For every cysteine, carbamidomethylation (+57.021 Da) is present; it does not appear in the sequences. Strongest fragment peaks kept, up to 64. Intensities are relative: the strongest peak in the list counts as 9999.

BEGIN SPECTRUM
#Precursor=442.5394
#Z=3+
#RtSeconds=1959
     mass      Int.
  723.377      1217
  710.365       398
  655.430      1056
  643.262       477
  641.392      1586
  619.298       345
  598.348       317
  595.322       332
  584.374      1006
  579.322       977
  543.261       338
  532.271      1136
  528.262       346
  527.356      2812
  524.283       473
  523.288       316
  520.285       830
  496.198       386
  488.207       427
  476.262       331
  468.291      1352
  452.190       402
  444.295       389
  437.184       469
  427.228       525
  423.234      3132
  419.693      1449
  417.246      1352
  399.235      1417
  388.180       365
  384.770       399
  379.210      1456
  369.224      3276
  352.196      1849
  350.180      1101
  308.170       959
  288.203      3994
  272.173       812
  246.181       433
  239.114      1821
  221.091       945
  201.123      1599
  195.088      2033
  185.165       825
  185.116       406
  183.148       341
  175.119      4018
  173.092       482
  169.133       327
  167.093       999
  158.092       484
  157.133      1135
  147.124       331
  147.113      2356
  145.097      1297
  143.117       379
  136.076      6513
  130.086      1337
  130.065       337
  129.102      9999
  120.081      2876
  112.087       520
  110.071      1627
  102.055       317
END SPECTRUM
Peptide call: THLAPYSDELR plus an aluminium ion in place of three protons (+23.958 Da), site not determined
Posterior probability: 90%
Not ruled out: none found
Protein match: Apolipoprotein A-I (APOA1, P02647) | Organism: Homo sapiens | Precursor neutral mass: 1324.596 Da
Peak labels:
mz,ion
136.08,imm(Y)
175.12,y1
288.20,y2
423.23,b4
352.20,b3
239.11,b2
110.07,imm(H)
399.24,y3-H2O
417.25,y3
520.29,b5
112.09,imm(R-NH3)
158.09,y1-NH3
643.26,y5
452.19,y7^2+
102.06,imm(E)

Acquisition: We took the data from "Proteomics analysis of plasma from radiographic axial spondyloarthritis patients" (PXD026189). Material from Homo sapiens was analysed. The enzyme used for digestion was trypsin. MS/MS acquired on Q Exactive HF.